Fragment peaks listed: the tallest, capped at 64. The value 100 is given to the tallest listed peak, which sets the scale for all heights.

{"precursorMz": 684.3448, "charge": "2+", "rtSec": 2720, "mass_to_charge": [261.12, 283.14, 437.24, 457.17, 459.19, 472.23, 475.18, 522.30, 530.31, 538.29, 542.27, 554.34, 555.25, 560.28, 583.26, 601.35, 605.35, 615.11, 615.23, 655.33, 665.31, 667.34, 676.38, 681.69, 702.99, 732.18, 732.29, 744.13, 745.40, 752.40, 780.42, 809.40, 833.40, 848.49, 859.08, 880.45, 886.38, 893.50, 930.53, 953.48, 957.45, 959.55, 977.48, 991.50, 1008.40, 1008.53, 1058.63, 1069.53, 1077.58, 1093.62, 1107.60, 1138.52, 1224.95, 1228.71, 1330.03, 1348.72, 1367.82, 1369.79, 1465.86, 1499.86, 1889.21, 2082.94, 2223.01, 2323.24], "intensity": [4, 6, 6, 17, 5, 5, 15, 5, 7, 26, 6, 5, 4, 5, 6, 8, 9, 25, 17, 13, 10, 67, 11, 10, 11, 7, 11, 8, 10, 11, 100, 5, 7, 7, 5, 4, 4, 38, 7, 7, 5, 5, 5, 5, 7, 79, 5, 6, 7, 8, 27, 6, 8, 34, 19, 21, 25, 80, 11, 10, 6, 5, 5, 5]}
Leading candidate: EMVDIIETVYR [0.99]
Calculated mass: 1366.6803 Da | Intensity explained: 41% | Cleavages seen: 7 of 10 | Source protein: Thioredoxin-like protein 4A (TXNL4A, P83876) | Protein positions: 111-121 | Taxon: Homo sapiens
Marked peaks: 437.24 is y3, 538.29 is y4, 667.34 is y5, 780.42 is y6, 893.50 is y7, 1008.53 is y8, 1107.60 is y9, 475.18 is b4, 991.50 is y8-NH3, 457.17 is b4-H2O

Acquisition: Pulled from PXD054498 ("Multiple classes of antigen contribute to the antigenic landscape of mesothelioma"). The material is from Homo sapiens. The sample: material: pleural effusion cells; clinical group: epithelioid malignant pleural mesothelioma; extract: HLA class I peptides (W6/32 immunoprecipitation). Was there a digestion step? No, the peptides were measured without protease treatment. Mass spectrometer used: Bruker Daltonics timsTOF series.